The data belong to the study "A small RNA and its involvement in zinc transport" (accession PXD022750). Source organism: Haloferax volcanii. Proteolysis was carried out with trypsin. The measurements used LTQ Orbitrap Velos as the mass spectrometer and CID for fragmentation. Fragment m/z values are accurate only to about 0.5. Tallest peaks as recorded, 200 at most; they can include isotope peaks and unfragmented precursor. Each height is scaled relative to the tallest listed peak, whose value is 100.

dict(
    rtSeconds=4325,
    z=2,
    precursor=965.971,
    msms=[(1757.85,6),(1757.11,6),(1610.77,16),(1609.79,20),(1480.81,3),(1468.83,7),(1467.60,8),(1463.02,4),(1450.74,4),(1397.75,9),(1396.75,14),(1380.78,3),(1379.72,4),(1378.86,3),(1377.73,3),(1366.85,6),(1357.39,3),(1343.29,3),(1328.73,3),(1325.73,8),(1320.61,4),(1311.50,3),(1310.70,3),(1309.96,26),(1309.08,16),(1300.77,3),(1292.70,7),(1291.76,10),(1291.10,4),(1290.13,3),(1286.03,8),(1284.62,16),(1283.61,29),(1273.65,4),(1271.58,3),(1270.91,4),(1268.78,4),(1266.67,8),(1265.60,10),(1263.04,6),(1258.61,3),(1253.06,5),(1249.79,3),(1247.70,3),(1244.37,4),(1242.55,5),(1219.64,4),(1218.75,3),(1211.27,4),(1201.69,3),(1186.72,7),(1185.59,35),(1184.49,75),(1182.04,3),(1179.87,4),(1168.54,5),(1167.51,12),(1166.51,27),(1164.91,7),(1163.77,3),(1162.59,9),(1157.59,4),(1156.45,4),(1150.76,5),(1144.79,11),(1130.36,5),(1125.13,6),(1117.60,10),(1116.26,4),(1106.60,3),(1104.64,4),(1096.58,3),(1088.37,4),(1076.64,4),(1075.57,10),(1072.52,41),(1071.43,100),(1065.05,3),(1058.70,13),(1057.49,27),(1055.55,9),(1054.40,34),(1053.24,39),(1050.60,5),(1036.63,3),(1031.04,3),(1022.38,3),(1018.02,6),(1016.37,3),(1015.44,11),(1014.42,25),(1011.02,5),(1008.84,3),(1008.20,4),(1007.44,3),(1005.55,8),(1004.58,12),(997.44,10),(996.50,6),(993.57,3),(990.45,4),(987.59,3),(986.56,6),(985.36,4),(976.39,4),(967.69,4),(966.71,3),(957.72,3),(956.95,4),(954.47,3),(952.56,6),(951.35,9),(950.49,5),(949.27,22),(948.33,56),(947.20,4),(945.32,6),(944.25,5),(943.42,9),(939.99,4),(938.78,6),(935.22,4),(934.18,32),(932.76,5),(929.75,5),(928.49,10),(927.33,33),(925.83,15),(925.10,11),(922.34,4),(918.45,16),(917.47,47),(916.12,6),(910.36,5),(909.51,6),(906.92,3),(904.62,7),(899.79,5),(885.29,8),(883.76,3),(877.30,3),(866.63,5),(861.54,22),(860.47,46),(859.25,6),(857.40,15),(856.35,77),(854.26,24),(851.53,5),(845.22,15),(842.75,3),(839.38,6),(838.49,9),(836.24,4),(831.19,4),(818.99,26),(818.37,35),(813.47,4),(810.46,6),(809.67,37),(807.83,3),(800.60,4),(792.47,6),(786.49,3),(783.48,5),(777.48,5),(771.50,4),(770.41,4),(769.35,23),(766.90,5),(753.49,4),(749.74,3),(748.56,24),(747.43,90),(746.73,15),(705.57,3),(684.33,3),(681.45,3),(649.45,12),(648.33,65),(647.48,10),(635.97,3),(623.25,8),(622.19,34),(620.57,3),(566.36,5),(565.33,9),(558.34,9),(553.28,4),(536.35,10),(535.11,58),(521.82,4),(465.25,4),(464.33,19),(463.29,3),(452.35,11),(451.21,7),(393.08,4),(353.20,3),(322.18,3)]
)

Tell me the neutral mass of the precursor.
Subtract 1.00728 from the m/z and multiply the result by 2: 1929.927 Da.

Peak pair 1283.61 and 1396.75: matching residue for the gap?
For a gap of 113.14, the match is leucine or isoleucine (L/I), with residue mass 113.08.

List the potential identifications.
(pyro)-QIAPAALVLGSASM(ox)GNEM(ox)R, 0.99

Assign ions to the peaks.
- y2, 322.18
- y3, 451.21
- b5, 464.33
- b5 13C, 465.25
- b6, 535.11
- y4, 565.33
- y4 13C, 566.36
- y5, 622.19
- y5 13C, 623.25
- b7, 648.33
- b7 13C, 649.45
- b8, 747.43
- b8 13C, 748.56
- y6, 769.35
- y6 13C, 770.41
- y16^2+, 818.37
- y7, 856.35
- y7 13C, 857.40
- b9, 860.47
- b9 13C, 861.54
- b10, 917.47
- b10 13C, 918.45
- y8, 927.33
- y8 13C, 928.49
- b11-H2O, 986.56
- y9-NH3, 997.44
- b11, 1004.58
- b11 13C, 1005.55
- y9, 1014.42
- y9 13C, 1015.44
- b12-H2O, 1057.49
- y10, 1071.43
- y10 13C, 1072.52
- b12, 1075.57
- b12 13C, 1076.64
- b13, 1162.59
- b13 13C, 1163.77
- y11-H2O, 1166.51
- y11, 1184.49
- y11 13C, 1185.59
- y12-H2O, 1265.60
- y12-H2O 13C, 1266.67
- y12, 1283.61
- y12 13C, 1284.62
- y13, 1396.75
- y13 13C, 1397.75
- y14, 1467.60
- b16, 1480.81
- b17, 1609.79
- b17 13C, 1610.77

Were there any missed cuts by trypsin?
Missed cleavages: none.

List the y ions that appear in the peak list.
y2, y3, y4, y5, y6, y7, y8, y9, y10, y11, y12, y13, y14 and y16.